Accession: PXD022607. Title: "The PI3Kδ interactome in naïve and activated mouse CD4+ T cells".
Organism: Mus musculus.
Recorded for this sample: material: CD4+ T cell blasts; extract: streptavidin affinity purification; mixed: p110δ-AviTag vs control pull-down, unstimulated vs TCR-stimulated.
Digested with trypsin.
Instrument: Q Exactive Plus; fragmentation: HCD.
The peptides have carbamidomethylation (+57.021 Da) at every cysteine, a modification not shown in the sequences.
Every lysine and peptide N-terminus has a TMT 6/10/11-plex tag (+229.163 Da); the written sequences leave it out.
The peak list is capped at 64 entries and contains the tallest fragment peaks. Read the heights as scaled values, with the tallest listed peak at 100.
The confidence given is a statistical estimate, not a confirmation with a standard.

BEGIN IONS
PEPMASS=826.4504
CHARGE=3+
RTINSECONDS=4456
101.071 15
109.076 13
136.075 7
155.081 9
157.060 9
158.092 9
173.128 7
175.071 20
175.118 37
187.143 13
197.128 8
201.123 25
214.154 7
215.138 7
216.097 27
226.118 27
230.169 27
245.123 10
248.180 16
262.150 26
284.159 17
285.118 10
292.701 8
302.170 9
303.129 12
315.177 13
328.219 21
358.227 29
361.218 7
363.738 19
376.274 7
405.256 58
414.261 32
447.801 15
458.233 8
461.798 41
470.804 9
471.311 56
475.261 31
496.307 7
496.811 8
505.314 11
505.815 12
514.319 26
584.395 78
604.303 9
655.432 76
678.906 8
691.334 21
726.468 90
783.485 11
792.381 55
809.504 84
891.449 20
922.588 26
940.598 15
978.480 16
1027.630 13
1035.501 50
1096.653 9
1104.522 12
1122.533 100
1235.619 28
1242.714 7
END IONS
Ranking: {"QLIAATISSQISGSVTSENVSR": "99%"}
PTMs: only the fixed ones | Chemical formula: C101[13C]4H182N29[15N]O38 | Monoisotopic mass: 2476.3336 Da | Precursor mass error: -1.7 ppm | Intensity explained: 75% | Backbone bonds with an ion: 19 of 21 | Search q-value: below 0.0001 | Source protein: Phosphatidylinositol-3-phosphate phosphatase MTMR1 (Mtmr1, Q9Z2C4) | Location: 64-85 | Taxon: Mus musculus | Order taken from the database: T6-I7, S9-Q10
Assigned peaks:
  101.071 immonium Q
  157.060 int(SS-H2O)
  158.092 y1-NH3+
  173.128 int(IS-CO)
  175.071 int(SS)
  175.118 y1+
  187.143 int(TI-CO)
  197.128 int(TI-H2O)
  201.123 int(IS)
  215.138 int(TI)
  216.097 int(SQ)
  230.169 intact tag
  245.123 y2-NH3+
  262.150 y2+
  284.159 int(TIS-H2O)
  285.118 int(SSQ-H2O)
  302.170 int(TIS)
  303.129 int(SSQ)
  358.227 b1+
  361.218 y3+
  458.233 y4-NH3+
  471.311 b2+
  475.261 y4+
  584.395 b3+
  604.303 y5+
  655.432 b4+
  691.334 y6+
  726.468 b5+
  792.381 y7+
  809.504 b6-H2O+
  891.449 y8+
  922.588 b7-H2O+
  940.598 b7+
  978.480 y9+
  1027.630 b8+
  1035.501 y10+
  1096.653 b9-H2O+
  1104.522 y11-H2O+
  1122.533 y11+
  1235.619 y12+
  1242.714 b10+